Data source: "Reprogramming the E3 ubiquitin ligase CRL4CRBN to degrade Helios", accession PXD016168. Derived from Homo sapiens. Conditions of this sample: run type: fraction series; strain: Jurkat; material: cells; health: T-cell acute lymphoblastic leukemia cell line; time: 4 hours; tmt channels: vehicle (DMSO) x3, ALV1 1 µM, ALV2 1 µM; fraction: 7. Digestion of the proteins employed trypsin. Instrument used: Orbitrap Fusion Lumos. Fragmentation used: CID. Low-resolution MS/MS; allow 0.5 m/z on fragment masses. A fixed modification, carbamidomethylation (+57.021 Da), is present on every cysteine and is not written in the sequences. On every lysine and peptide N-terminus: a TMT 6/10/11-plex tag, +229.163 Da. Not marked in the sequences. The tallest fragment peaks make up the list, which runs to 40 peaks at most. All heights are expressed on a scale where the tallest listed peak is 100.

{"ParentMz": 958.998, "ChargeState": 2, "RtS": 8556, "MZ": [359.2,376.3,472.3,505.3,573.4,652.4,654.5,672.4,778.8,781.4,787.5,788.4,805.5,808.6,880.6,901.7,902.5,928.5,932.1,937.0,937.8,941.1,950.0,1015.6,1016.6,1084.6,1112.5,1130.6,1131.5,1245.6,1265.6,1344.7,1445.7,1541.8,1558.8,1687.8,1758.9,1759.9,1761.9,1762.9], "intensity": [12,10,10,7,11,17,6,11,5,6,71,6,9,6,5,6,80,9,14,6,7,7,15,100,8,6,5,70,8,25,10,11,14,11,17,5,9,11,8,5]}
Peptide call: ELTVDN(deam)SFEFEK
Confidence in the match: 99%
PTMs: deamidation on N6 | Formula: C81[13C]8H135N15[15N]2O29 | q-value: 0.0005 | Neutral mass: 1915.981 Da | Order taken from the database: none
Annotation: y(1) +K (376.3); y(2) +E (505.3); y(3) +F (652.4); y(4) +E (781.4); y(5) +F (928.5); y(6) +S (1015.6); y(7) +N(deam) (1130.6); y(8) +D (1245.6); y(9) +V (1344.7); y(10) +T (1445.7); y(11) +L (1558.8); b(1) +E (359.2); b(2) +L (472.3); b(3) +T (573.4); b(4) +V (672.4); b(5) +D (787.5); b(6) +N(deam) (902.5); b(9) +SFE (1265.6); y(7)-H2O (1112.5); b(4)-H2O (654.5); b(11) or y(11)-NH3 (1541.8); parent-H2O++ (950.0); b(5) iso1 (788.4); y(6) iso1 (1016.6); y(7) iso1 (1131.5)